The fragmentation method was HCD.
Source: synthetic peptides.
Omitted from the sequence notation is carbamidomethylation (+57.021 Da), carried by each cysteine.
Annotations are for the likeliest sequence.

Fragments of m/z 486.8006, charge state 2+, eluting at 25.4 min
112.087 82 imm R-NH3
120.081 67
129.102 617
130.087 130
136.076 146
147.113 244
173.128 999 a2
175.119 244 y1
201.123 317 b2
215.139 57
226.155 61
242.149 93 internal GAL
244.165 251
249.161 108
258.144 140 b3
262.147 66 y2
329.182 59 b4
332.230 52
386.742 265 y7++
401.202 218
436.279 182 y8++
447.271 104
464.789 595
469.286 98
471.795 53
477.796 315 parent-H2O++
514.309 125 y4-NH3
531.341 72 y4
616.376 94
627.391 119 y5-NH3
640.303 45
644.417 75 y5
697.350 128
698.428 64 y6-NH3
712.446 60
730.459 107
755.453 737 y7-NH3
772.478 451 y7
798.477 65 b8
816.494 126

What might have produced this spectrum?
TVGALLRSR (0.99)